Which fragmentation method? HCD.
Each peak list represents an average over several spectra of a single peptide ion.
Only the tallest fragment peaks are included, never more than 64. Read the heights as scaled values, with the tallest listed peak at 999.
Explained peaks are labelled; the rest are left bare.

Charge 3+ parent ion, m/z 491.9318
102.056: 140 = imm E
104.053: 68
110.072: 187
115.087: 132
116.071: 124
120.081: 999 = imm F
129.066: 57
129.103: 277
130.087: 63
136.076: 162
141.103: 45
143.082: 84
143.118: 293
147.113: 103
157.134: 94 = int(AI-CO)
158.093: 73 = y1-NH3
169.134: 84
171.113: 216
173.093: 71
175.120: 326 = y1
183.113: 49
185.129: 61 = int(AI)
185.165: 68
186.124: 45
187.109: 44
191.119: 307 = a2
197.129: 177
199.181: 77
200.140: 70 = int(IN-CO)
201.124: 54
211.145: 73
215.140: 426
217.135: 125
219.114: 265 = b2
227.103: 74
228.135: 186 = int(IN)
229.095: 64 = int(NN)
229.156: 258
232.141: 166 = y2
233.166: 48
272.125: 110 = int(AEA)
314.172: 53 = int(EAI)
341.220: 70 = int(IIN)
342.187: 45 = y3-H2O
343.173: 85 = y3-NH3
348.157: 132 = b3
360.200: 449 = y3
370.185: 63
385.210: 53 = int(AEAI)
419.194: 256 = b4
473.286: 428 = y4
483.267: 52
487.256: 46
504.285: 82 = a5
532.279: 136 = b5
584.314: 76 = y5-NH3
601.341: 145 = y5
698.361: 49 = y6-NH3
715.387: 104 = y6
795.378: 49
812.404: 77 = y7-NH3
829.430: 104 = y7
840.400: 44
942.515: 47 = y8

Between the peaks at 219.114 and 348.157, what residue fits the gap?
A difference of 129.043 is observed; it matches glutamate (E), residue mass 129.043.

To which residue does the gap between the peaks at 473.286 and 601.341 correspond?
The observed gap, 128.055, agrees with the residue mass of glutamine (Q), 128.059.

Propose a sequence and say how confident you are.
FAEAIINNQIQGR
Confidence in the match: secure

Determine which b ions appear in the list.
b2, b3, b4 and b5.

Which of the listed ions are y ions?
y1, y2, y3, y4, y5, y6, y7 and y8.

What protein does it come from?
Probable acrylyl-CoA reductase AcuI (acuI, P26646), residues 306 to 318.

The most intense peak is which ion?
The peak at m/z 120.081 belongs to imm F, i.e. the immonium ion of phenylalanine.